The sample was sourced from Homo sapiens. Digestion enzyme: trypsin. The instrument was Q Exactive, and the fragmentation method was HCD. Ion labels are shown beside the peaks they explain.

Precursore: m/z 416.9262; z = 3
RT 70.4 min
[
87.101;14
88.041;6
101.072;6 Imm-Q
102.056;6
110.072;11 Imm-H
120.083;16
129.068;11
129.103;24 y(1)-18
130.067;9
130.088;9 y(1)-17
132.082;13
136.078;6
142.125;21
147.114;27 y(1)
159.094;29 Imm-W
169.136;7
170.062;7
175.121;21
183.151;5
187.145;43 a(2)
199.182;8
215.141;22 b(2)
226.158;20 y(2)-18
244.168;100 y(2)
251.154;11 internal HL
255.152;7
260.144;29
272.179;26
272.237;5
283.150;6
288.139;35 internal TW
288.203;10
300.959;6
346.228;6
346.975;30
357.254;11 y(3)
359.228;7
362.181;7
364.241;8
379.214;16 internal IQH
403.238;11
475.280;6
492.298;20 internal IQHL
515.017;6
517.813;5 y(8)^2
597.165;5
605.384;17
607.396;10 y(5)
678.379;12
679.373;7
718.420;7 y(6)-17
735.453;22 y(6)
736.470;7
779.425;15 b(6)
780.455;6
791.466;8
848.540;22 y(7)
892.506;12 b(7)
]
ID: ITWIQHLIPK (confidence 0.99)
Modifications: none | Precursor error: +14.2 ppm | Intensity explained: 56% | Backbone bonds with an ion: 8 of 9 | Species: Homo sapiens | Precursor neutral mass: 1247.757 Da | Peptide ends: one end was not made by the enzyme